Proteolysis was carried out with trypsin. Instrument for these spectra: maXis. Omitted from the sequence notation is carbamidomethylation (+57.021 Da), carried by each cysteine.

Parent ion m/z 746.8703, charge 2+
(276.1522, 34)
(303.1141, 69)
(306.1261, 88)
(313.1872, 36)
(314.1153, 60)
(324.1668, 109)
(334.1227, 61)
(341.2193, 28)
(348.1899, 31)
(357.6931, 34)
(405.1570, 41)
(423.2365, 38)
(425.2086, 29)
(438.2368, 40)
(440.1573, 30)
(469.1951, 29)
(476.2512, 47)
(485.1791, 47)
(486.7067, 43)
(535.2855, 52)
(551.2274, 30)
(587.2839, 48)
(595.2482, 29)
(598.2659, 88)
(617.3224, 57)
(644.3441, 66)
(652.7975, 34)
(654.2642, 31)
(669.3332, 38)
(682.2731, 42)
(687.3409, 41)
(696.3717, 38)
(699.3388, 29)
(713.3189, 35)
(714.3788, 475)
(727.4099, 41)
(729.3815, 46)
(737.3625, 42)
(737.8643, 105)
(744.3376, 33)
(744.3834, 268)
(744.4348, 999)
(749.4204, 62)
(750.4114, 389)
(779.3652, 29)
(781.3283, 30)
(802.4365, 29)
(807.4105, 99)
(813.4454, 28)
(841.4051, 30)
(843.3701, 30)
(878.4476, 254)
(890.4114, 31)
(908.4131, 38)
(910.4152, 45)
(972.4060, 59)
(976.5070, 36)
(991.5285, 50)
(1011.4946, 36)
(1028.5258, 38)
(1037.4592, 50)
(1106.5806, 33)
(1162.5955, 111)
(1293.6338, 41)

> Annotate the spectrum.
644.3441 [y5], 807.4105 [y6 +Y], 878.4476 [y7 +A], 991.5285 [y8 +I], 1162.5955 [y10 +GN], 1293.6338 [y11 +M], 314.1153 [b3-17], 485.1791 [b5-17], 598.2659 [b6-17], 737.8643 [precursor-18^2]

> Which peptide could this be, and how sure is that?
1) QAMGNIAYNQLNR (99%)

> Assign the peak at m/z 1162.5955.
The annotation at m/z 1162.5955 is y10, which stands for the last 10 residues (GNIAYNQLNR), charge 1+.

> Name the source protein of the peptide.
DNA-directed RNA polymerase III subunit 2 (NRPC2, F4KD38), residues 714 to 726.

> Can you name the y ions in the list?
y5, y6, y7, y8, y10 and y11.

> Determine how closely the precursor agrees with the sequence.
Theoretical m/z = 746.8699, thus error = +0.5 ppm.